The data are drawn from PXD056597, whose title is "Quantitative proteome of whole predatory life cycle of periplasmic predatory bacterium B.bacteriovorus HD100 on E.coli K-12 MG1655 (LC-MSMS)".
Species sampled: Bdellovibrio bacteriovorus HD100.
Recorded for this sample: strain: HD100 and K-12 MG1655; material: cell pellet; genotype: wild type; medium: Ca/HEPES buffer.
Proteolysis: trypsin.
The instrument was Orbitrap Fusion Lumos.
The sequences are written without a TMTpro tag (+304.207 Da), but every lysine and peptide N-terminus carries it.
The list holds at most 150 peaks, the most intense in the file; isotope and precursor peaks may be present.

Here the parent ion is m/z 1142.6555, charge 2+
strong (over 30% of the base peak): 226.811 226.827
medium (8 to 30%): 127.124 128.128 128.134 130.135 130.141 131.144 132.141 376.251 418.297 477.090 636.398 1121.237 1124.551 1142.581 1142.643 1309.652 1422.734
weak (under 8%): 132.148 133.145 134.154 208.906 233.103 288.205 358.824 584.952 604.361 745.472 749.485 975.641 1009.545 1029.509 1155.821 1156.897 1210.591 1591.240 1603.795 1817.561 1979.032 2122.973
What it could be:
- ALDTFDENVILIAGGK | 90%
Mods: only the fixed ones
Chemical formula: C91[13C]14H172N20[15N]4O31
Calculated mass: 2283.2971 Da
Mass error: -0.3 ppm
Matched intensity: 36%
Cleavages seen: 7 of 15
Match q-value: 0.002
Observed mass: 2283.296 Da
Fragment matches: y4+ (636.398), y5+ (749.485), y7+ (975.641), b1+ (376.251), b3+ (604.361), b8+ (1210.591), b9+ (1309.652), b10+ (1422.734), tag reporter (127.124), tag reporter (128.128), tag reporter (128.134), tag reporter (130.135), tag reporter (130.141), tag reporter (131.144), tag reporter (132.141), tag reporter (132.148), tag reporter (133.145), tag reporter (134.154)